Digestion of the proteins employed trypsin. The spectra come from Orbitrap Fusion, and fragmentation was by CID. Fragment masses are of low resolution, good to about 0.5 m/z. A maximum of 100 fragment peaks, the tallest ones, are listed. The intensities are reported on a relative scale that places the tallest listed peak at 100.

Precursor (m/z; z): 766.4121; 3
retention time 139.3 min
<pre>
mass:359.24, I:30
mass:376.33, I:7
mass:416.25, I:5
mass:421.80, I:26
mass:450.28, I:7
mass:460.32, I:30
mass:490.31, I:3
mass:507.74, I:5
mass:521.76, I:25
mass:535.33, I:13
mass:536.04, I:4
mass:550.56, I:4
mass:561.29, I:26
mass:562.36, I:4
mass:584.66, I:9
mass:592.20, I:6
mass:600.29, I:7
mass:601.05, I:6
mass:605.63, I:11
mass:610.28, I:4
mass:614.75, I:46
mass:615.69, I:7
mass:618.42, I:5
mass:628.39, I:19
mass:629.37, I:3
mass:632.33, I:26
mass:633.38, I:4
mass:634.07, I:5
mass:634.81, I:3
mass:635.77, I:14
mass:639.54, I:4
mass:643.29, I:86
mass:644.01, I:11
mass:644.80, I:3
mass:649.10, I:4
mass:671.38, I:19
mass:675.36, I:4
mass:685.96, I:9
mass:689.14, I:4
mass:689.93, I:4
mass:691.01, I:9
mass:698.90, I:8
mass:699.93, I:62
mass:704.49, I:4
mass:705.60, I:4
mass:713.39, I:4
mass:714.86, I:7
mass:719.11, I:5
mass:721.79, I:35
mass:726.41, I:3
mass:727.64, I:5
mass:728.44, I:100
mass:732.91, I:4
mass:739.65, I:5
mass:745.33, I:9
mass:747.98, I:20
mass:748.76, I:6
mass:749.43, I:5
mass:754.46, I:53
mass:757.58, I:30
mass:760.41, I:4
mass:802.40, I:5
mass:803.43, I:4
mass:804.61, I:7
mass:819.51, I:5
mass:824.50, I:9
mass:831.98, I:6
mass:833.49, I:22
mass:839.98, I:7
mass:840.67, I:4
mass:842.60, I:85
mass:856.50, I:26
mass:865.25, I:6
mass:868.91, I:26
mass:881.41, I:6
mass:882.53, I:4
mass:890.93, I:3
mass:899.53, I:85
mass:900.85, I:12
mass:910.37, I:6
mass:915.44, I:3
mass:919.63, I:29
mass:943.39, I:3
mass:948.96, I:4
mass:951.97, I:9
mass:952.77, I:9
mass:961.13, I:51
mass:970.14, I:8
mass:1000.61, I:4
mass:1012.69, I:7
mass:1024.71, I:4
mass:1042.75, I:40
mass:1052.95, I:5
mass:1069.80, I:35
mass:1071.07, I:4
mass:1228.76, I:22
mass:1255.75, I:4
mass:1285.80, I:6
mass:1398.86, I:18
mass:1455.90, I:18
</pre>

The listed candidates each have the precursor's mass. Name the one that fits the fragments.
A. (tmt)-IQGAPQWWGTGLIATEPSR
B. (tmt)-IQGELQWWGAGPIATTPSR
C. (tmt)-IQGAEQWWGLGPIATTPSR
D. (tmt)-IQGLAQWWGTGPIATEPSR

C - (tmt)-IQGAEQWWGLGPIATTPSR. b and y ions matched to peaks: 4 for A, 13 for B, 22 for C and 2 for D.

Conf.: 99%
Assignments: {"728.44": "b5 or b11^2+", "643.29": "b9^2+", "899.53": "y9", "842.60": "y8", "699.93": "b10^2+", "961.13": "b16-H2O^2+", "1042.75": "b7", "721.79": "y13^2+", "1069.80": "y11", "460.32": "y4", "359.24": "y3", "919.63": "b15^2+", "421.80": "y8^2+", "856.50": "b6", "632.33": "y6", "561.29": "y5", "868.91": "b14^2+", "833.49": "b13^2+", "1228.76": "b8", "628.39": "y12^2+", "1398.86": "b10", "1455.90": "b11", "535.33": "y11^2+", "745.33": "y7", "691.01": "b10-H2O^2+", "824.50": "y8-H2O or b13-H2O^2+", "970.14": "b16^2+", "1012.69": "y10", "450.28": "y9^2+", "1285.80": "b9", "1255.75": "y12", "562.36": "y5 iso1", "633.38": "y6 iso1"}